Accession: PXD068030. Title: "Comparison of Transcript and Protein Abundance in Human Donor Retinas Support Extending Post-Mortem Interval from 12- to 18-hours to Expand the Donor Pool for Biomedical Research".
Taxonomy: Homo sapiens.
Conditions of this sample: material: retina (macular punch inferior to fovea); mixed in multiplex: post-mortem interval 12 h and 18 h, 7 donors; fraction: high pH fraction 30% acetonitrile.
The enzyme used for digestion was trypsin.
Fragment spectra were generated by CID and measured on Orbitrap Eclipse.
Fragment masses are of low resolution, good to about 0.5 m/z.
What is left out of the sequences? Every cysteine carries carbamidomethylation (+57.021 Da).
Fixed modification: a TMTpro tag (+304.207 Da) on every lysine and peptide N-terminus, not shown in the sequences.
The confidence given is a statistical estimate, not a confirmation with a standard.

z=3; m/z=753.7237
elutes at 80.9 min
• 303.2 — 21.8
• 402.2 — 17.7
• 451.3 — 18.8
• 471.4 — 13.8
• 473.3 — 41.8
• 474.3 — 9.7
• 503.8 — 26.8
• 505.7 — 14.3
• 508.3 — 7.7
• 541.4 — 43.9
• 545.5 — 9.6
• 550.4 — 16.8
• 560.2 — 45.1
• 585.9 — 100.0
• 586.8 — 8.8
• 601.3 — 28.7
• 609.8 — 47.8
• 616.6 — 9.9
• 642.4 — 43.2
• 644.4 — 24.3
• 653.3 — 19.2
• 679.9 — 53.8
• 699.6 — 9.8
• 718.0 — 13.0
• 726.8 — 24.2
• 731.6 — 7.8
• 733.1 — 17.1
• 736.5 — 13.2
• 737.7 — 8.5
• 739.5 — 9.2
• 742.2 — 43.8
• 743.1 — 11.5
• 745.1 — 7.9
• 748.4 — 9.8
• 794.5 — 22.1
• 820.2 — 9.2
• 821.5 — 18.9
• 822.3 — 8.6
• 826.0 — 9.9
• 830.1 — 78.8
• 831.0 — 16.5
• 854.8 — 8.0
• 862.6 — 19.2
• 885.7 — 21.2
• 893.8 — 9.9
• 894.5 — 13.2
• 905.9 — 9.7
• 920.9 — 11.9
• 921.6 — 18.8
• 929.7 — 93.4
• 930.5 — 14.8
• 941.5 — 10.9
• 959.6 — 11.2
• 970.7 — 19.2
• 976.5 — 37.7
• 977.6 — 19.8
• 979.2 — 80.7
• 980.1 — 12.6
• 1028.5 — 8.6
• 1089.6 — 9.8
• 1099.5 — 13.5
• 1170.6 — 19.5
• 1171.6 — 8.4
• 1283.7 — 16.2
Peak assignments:
| m/z | ion |
|---|---|
| 303.2 | y2 +QR |
| 402.2 | y3 +V |
| 473.3 | y4 +A |
| 601.3 | y5 +Q |
| 748.4 | y6 +F |
| 862.6 | y7 +N |
| 976.5 | y8 +N |
| 1089.6 | y9 +L |
| 545.5 | y9(2+) |
| 616.6 | y11(2+) +AA |
| 921.6 | y16(2+) |
| 794.5 | b4 |
| 941.5 | b5 +F |
| 1028.5 | b6 +S |
| 1099.5 | b7 +A |
| 1170.6 | b8 +A |
| 585.9 | b8(2+) |
| 1283.7 | b9 +L |
| 642.4 | b9(2+) |
| 699.6 | b10(2+) +N |
| 830.1 | b12(2+) +NF |
| 929.7 | b14(2+) +QA |
| 979.2 | b15(2+) +V |
| 474.3 | y4 iso1 |
| 977.6 | y8 iso1 |
| 1171.6 | b8 iso1 |
Putative peptide: LM(ox)NDFSAALNNFQAVQR (0.99)
Modified residues: oxidation on M2 | Formula: C92[13C]7H156N26[15N]2O30S | Calculated monoisotopic mass: 2258.1438 Da | Matched intensity: 52% | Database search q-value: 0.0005 | Protein: Syntaxin-12 (STX12, Q86Y82) | Residues: 106-122 | Protein's organism: Homo sapiens